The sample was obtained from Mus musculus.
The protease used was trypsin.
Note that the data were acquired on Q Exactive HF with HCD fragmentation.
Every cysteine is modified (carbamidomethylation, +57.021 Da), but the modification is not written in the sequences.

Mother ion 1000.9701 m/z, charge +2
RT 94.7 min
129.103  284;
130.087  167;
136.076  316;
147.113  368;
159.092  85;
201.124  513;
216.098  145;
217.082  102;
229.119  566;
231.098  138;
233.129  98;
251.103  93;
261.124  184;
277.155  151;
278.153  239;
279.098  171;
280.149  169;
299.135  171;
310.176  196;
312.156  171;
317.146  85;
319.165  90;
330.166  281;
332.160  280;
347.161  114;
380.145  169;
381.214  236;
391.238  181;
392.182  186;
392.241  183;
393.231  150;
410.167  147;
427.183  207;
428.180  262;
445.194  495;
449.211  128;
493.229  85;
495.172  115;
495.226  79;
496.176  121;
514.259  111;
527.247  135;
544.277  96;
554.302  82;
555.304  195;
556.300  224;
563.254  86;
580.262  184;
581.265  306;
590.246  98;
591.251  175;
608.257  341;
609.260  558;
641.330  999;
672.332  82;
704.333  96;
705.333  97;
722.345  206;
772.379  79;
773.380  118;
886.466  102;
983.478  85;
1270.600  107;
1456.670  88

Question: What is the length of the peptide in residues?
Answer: Its length is 18 residues.

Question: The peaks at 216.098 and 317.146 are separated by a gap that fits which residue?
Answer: It works out to 101.048, which fits threonine (T) (residue mass 101.048).

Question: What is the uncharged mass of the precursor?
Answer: 1999.926 Da [(m/z − 1.00728) × 2].

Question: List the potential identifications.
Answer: SGATEVWDASQEVPYAYK (near certain)

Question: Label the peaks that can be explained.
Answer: y1-H2O (129.103), y1-NH3 (130.087), imm(Y) (136.076), y1 (147.113), imm(W) (159.092), b3 (216.098), b4-H2O (299.135), y2 (310.176), internal TEV-H2O (312.156), b4 (317.146), internal TEV (330.166), internal PYA (332.160), y3 (381.214), b5-H2O (428.180), internal PYAY (495.226), b6-H2O (527.247), y4 (544.277), y5 (641.330), y11 (1270.600), y12 (1456.670)

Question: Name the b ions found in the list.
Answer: b3 and b4.

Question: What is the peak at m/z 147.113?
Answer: The peak at m/z 147.113 belongs to y1, i.e. the last residue (K), charge 1+.

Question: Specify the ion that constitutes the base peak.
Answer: m/z 641.330 is labelled y5, which refers to the last 5 residues (PYAYK), charge 1+.

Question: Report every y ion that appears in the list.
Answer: y1, y2, y3, y4, y5, y11 and y12.